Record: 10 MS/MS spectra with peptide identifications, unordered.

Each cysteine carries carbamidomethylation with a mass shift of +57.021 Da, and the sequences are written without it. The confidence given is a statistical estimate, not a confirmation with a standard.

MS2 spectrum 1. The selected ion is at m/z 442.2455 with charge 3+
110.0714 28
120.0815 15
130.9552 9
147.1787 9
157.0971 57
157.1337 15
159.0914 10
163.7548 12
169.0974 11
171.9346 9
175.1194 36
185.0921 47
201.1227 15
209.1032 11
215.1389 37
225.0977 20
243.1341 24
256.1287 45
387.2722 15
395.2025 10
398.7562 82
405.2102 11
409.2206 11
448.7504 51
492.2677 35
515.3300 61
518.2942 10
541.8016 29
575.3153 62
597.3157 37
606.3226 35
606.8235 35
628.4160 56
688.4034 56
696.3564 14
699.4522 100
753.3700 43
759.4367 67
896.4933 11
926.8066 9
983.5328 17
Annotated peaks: 110.0714 imm(H), 175.1194 y1, 209.1032 int HA, 215.1389 a2, 225.0977 int SH, 243.1341 b2, 395.2025 int VSHA, 405.2102 y3, 409.2206 int SHAL, 448.7504 y8++, 492.2677 y9++, 518.2942 y4, 541.8016 y10++, 575.3153 y5, 597.3157 y11-H2O++, 606.3226 y11++, 606.8235 y11++ isotope, 688.4034 y6, 759.4367 y7, 896.4933 y8, 983.5328 y9
Assignment: IEVSHALGLTER [almost certain, 99%]
Share of listed intensity explained: 50% | Precursor neutral mass: 1323.715 Da

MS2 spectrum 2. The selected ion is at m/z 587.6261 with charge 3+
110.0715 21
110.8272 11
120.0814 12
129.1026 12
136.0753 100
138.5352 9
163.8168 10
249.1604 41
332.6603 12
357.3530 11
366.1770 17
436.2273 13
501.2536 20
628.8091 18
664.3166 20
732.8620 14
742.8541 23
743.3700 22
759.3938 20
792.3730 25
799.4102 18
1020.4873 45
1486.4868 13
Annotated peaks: 110.0715 imm(H), 136.0753 imm(Y), 249.1604 a2, 332.6603 y4++, 366.1770 int VEH, 501.2536 y3, 628.8091 y10++, 664.3166 y4, 792.3730 y6, 799.4102 y13++, 1020.4873 y8
Assignment: YIVEHVDLGAYYYR [almost certain, 99%]
Share of listed intensity explained: 66% | Precursor neutral mass: 1759.856 Da

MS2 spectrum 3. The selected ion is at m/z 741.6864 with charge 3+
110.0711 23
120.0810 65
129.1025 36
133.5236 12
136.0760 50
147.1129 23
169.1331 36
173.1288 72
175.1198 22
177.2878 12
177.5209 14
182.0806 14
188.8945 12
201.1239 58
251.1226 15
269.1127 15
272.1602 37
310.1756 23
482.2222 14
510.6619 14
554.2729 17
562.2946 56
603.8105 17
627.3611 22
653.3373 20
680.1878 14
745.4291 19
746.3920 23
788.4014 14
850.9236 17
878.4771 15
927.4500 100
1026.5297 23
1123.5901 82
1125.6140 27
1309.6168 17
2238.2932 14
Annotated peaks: 120.0810 imm(F), 129.1025 y1-H2O, 136.0760 imm(Y), 147.1129 y1, 173.1288 a2, 201.1239 b2, 272.1602 b3, 310.1756 y2, 562.2946 y10++, 627.3611 y5, 653.3373 b6, 927.4500 y8, 1026.5297 y9, 1123.5901 y10, 1309.6168 y12
Assignment: SLAFYATCDAPVDNAGFLYK [almost certain, 99%]
Share of listed intensity explained: 64% | Precursor neutral mass: 2222.037 Da

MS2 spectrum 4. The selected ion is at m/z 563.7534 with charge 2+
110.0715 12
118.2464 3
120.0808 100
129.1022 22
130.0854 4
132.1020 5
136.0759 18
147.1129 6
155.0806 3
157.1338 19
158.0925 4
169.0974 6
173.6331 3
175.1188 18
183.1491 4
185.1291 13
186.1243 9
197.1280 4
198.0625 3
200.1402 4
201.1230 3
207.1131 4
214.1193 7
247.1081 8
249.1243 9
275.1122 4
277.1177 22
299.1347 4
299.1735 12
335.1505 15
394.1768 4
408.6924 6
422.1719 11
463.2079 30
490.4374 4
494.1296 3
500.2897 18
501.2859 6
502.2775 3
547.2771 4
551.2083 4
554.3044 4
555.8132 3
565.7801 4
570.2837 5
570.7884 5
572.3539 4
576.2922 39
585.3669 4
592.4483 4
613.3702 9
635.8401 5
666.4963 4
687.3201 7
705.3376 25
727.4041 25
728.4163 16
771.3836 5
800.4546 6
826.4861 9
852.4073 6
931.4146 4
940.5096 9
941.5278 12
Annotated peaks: 120.0808 imm(F), 136.0759 imm(Y), 158.0925 y1-NH3, 175.1188 y1, 247.1081 a2, 249.1243 int FE-CO, 277.1177 int FE, 335.1505 y2, 394.1768 a3, 422.1719 b3, 463.2079 y3, 551.2083 b4, 576.2922 y4, 687.3201 y5-H2O, 705.3376 y5, 852.4073 y6
Assignment: [Gln->pyro-Glu]-QYFELQCR [almost certain, 99%]
Share of listed intensity explained: 49% | Precursor neutral mass: 1125.492 Da

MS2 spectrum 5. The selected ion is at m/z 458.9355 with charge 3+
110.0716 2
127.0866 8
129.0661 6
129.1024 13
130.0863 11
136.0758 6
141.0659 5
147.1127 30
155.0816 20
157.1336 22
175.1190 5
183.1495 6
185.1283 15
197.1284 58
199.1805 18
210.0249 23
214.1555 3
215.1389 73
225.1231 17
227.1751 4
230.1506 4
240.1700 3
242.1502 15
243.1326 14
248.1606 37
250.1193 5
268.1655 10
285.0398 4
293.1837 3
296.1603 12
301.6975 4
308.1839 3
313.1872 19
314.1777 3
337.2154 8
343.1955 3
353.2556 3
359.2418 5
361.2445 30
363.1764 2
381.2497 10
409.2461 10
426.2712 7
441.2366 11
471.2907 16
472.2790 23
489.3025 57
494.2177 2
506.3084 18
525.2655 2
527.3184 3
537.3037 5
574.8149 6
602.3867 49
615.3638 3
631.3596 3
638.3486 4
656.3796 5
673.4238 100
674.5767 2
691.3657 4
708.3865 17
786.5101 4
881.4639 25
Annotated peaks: 110.0716 imm(H), 129.1024 y1-H2O, 130.0863 y1-NH3, 147.1127 y1, 199.1805 a2, 227.1751 b2, 353.2556 a4, 381.2497 b4, 441.2366 y7++, 574.8149 y10++, 631.3596 y11++, 881.4639 y7
Assignment: ILGPIPQHMIQK [highly likely, 90%]
Share of listed intensity explained: 15% | Precursor neutral mass: 1373.785 Da

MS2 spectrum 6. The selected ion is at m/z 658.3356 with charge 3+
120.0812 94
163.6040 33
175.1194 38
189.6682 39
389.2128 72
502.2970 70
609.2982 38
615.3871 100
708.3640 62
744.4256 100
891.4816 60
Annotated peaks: 120.0812 imm(F), 175.1194 y1, 389.2128 y3, 502.2970 y4, 609.2982 b6, 615.3871 y5, 708.3640 b7, 744.4256 y6, 891.4816 y7
Assignment: VDGHSLVSADTFELLVDR [highly likely, 90%]
Share of listed intensity explained: 90% | Precursor neutral mass: 1971.985 Da

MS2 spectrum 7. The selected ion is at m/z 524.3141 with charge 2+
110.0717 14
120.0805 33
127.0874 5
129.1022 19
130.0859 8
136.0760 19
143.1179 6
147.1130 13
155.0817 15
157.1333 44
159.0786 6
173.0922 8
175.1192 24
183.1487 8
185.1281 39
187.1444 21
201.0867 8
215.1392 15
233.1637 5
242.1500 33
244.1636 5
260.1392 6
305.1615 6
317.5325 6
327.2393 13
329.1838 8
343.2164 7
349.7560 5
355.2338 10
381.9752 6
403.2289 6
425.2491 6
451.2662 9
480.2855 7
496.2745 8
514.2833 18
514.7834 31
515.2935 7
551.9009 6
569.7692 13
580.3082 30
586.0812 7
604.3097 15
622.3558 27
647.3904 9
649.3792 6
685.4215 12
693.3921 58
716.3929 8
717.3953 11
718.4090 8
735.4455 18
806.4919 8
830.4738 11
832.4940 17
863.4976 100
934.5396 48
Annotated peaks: 136.0760 imm(Y), 157.1333 a2, 175.1192 y1, 185.1281 b2, 242.1500 b3, 327.2393 a4, 355.2338 b4, 451.2662 y3, 580.3082 y4, 693.3921 y5, 863.4976 y7, 934.5396 y8
Assignment: LAGLLELYR [almost certain, 99%]
Share of listed intensity explained: 47% | Precursor neutral mass: 1046.614 Da

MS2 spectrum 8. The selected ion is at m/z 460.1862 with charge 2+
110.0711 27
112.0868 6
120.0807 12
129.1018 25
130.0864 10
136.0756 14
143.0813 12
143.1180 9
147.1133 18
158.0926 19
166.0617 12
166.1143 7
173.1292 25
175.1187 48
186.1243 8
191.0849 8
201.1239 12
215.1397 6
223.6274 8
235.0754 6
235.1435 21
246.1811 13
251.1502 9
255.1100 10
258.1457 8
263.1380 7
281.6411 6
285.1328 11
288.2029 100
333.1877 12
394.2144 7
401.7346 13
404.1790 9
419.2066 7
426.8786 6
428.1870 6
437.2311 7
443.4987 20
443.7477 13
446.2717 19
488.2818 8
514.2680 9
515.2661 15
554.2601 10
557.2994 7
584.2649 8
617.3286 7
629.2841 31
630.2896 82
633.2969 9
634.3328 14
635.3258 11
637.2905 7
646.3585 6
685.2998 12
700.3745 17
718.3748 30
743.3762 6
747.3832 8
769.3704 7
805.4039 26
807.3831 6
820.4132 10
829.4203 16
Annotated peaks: 112.0868 imm(R-NH3), 136.0756 imm(Y), 158.0926 y1-NH3, 175.1187 y1, 235.0754 b2, 428.1870 precursor-CH4SO++, 554.2601 y4, 685.2998 y5
Assignment: SM[Oxidation]MSYER [highly likely, 90%]
Share of listed intensity explained: 13% | Precursor neutral mass: 918.358 Da

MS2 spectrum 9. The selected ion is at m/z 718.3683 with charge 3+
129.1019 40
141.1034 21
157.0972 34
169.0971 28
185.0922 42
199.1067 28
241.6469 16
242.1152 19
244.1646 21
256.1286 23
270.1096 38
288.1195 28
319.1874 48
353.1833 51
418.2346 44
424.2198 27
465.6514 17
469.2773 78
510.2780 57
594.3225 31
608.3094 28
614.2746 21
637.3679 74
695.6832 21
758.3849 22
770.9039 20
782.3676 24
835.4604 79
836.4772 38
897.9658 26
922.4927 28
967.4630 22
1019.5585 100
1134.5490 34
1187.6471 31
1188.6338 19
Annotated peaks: 129.1019 y1-H2O, 141.1034 int AP-CO, 157.0972 int SP-CO, 169.0971 int AP, 185.0922 int SP, 199.1067 int PT, 256.1286 int PAS, 270.1096 b3-H2O, 288.1195 b3, 319.1874 y6++, 353.1833 int PASP, 418.2346 y8++, 424.2198 int PASPA, 469.2773 y4, 510.2780 y10++, 594.3225 y12++, 614.2746 b7, 637.3679 y6, 782.3676 b9, 835.4604 y8, 897.9658 y19++, 922.4927 y9, 1019.5585 y10, 1134.5490 b13, 1187.6471 y12
Assignment: ESAAPASPAPSPAPSPTPAPPQK [highly likely, 90%]
Share of listed intensity explained: 81% | Precursor neutral mass: 2152.083 Da

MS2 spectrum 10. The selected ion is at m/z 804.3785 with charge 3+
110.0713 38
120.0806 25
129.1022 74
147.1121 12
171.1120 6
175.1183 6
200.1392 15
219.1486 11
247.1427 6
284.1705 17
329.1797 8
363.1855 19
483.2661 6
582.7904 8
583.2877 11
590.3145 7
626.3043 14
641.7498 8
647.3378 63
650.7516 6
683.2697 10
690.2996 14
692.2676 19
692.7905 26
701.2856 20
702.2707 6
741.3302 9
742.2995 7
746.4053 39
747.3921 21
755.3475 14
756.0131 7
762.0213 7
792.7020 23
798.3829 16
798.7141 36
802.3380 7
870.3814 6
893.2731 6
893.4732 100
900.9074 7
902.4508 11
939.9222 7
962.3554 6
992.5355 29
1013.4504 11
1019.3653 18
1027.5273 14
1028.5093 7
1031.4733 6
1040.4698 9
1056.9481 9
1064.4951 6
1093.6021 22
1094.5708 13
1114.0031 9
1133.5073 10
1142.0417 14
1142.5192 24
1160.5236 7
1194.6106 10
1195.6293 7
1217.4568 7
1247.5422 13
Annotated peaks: 110.0713 imm(H), 120.0806 imm(F), 129.1022 y1-H2O, 147.1121 y1, 284.1705 y2, 483.2661 y4, 582.7904 b10++, 583.2877 b10++ isotope, 626.3043 b11++, 755.3475 b13++, 798.3829 precursor-H2O+++, 798.7141 precursor-NH3+++, 900.9074 b15++, 902.4508 y7, 939.9222 y15++, 1013.4504 y16++, 1027.5273 b9, 1031.4733 y8, 1056.9481 y17++, 1064.4951 b18++, 1133.5073 y19-NH3++, 1142.0417 y19++, 1142.5192 y9-H2O, 1160.5236 y9, 1247.5422 y10
Assignment: KGLSFFAFEHSEEYQQAQHK [highly likely, 90%]
Share of listed intensity explained: 40% | Precursor neutral mass: 2410.114 Da

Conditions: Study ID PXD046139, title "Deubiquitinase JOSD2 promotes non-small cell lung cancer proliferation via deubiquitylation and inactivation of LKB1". Origin (species): Homo sapiens. Recorded for this sample: material: cell lysate affinity pull-down. Proteolysis: trypsin. MS2 spectra: HCD, acquired on Q Exactive Plus.